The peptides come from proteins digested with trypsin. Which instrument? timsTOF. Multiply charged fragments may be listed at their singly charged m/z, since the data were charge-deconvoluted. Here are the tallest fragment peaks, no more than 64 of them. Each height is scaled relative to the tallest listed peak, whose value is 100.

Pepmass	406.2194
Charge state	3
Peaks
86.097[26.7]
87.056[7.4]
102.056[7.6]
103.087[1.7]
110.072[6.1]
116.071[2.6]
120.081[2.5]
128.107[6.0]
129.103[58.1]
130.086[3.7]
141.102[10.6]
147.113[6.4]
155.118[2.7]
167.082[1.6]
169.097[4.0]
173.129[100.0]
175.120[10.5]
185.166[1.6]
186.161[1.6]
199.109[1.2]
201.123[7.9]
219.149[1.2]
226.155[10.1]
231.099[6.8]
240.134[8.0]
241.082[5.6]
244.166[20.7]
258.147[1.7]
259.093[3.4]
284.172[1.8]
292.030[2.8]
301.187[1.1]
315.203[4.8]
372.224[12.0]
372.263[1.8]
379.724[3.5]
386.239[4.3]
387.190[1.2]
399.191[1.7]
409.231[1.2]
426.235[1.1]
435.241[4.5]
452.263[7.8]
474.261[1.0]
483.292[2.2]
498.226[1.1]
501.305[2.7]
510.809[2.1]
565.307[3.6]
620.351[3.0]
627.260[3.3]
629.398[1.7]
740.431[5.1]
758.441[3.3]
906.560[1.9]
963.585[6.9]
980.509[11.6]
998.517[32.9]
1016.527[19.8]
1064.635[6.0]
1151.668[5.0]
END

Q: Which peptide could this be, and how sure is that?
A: SIEEEKEKPK
Confidence: very strong

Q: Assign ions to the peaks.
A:
86.097 imm L/I
102.056 imm E
129.103 y(1)-H2O
130.086 y(1)-NH3
147.113 y(1)
173.129 a(2)
201.123 b(2)
226.155 y(2)-H2O
231.099 internal-EE-CO
240.134 internal-EK-H2O
241.082 internal-EE-H2O
244.166 y(2)
258.147 internal-EK
259.093 internal-EE
315.203 y(5)++
372.263 y(3)
379.724 y(6)++
386.239 internal-KEK
387.190 internal-EEK
435.241 y(7)-H2O++
483.292 y(4)-H2O
501.305 y(4)
565.307 y(9)++
629.398 y(5)
740.431 y(6)-H2O
758.441 y(6)
998.517 y(8)-H2O
1016.527 y(8)

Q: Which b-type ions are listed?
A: b2.

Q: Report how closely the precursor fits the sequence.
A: Against the calculated m/z of 406.2188, the error is +1.4 ppm.

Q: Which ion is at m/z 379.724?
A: The ion y(6)++ accounts for m/z 379.724: the last 6 residues (EKEKPK), charge 2+.